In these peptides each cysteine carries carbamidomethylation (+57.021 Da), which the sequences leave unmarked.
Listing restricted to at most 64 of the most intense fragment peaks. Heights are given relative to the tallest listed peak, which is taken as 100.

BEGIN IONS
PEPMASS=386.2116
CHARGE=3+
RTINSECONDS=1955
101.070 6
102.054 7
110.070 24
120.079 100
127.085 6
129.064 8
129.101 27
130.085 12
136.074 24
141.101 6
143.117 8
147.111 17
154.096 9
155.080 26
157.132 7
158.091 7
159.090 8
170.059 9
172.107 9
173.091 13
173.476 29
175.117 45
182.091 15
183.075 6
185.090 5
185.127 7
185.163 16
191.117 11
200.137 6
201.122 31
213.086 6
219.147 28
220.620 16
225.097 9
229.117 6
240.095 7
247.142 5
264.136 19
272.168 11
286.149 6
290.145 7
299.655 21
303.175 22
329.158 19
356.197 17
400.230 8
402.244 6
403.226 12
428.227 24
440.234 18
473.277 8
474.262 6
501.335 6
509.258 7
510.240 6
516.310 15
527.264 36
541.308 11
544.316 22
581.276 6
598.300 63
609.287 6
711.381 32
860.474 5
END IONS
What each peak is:
175.117: y1 +R
303.175: y2 +Q
440.234: y3 +H
220.620: y3++
527.264: y4 +S
264.136: y4++
598.300: y5 +A
299.655: y5++
711.381: y6 +L
356.197: y6++
158.091: y1-NH3
286.149: y2-NH3
509.258: y4-H2O
510.240: y4-NH3
581.276: y5-NH3
182.091: b2-H2O
183.075: b2-NH3
329.158: b3-H2O
428.227: b4-H2O
541.308: b5-H2O
101.070: a1
172.107: a2
157.132: int(LA-CO)
185.127: int(LA)
219.147: int(FV-CO)
225.097: int(SH)
247.142: int(FV)
110.070: Imm-H
120.079: Imm-F
Likeliest peptide: QAFVLASHQR [0.99]
Elemental formula: C51H81N17O14
Theoretical neutral mass: 1155.6149 Da
Explained intensity: 59%

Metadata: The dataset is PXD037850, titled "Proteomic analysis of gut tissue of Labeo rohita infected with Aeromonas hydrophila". Biological source: Labeo rohita. Experimental condition: material: intestine tissue; treatment: vehicle (PBS injection); time: 48 hours post infection. Cleavage enzyme: trypsin. Fragmentation by HCD; spectra measured on Orbitrap Fusion.